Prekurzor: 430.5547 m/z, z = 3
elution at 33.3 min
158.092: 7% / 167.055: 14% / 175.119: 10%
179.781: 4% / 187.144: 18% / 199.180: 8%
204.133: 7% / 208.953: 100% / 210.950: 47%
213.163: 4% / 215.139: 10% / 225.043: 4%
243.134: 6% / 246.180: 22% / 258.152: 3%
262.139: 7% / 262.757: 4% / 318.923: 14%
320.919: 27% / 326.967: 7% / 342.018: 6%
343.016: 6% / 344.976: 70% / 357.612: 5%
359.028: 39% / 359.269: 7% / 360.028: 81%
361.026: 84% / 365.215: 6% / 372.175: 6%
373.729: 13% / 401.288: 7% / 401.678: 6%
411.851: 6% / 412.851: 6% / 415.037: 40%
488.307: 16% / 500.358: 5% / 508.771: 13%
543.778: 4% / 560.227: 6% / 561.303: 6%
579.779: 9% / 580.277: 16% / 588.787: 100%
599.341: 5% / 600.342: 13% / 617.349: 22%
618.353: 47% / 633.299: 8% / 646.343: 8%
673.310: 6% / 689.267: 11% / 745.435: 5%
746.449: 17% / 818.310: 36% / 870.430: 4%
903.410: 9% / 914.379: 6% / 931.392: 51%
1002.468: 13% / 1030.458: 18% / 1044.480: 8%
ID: IC[+57.0215]RNEEELVK - 0.99
Mods: carbamidomethylation on C2; Molecular formula: C53H92N16O19S; Theoretical neutral mass: 1288.6445 Da; Precursor error: -1.8 ppm; Bonds covered: 6 of 9; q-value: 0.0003; Protein: Pyruvate carboxylase n-terminal domain (pycB, O67483); Position in protein: 169-178; Species: Aquifex aeolicus; Neutral mass: 1288.642 Da; Order taken from the database: R3-E5, V9-K10
Marked peaks:
m/z 246.180: y2 +VK
m/z 359.269: y3 +L
m/z 488.307: y4 +E
m/z 617.349: y5 +E
m/z 508.771: y8++ +RNE
m/z 588.787: y9++ +C[+57.0215]
m/z 673.310: b5
m/z 401.678: b6++ +E
m/z 931.392: b7 +E
m/z 1044.480: b8 +L
m/z 599.341: y5-H2O
m/z 579.779: y9-H2O++
m/z 580.277: y9-NH3++
m/z 372.175: internal-EEL
m/z 560.227: internal-C[+57.0215]RNE

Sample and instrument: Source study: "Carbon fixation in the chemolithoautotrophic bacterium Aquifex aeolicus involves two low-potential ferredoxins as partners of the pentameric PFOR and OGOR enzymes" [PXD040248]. Sample species: Aquifex aeolicus. Enzyme: trypsin. For these measurements the instrument was Q Exactive and fragmentation was done by HCD.